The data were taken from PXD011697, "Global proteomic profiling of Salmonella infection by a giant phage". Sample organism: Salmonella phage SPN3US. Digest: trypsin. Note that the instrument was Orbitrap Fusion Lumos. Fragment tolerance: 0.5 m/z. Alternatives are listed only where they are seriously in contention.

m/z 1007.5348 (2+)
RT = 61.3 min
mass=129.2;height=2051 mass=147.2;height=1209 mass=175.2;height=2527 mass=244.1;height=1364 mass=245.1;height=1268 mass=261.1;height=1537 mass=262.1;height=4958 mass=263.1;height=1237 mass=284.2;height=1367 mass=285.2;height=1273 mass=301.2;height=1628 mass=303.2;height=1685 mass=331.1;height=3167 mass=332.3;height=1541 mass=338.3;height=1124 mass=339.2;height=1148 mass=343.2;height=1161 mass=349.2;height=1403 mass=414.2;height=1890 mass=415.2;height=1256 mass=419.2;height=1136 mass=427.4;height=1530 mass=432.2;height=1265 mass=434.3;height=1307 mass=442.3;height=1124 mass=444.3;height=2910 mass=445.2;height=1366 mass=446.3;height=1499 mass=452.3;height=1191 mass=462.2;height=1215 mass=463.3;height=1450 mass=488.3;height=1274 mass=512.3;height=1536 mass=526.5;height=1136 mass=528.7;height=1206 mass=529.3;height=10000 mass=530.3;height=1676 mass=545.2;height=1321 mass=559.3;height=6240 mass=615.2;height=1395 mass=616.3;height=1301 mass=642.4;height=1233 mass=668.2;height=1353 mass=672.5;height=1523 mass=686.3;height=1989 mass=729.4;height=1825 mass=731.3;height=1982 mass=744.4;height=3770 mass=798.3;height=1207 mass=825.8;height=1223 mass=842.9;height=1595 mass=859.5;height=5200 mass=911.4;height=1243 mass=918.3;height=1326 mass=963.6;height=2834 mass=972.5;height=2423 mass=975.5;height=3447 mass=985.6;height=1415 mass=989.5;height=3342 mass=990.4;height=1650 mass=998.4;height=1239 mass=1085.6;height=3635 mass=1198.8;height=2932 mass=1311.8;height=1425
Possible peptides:
1) GM(+15.99)GPENTLILIDGKPVTSR 99%
PTMs: oxidation on M2
Formula: C86H148N24O29S
Monoisotopic mass: 2013.0565 Da
Precursor error: -0.7 ppm
Bond coverage: 10 of 18
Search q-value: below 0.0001
Residues whose order the peaks leave open: G1-E5, N6-T7, G13-K14, V16-S18
Peak labels:
559.3,y5
859.5,y8
262.1,y2 or b3
744.4,y7
1085.6,y10
331.1,a4
1198.8,y11
444.3,y4-H2O
175.2,y1
972.5,y9
686.3,b7-NH3
1311.8,y12
244.1,b3-H2O
488.3,b5
911.4,b9-H2O
998.4,precursor-H2O++
462.2,y4
798.3,b8-H2O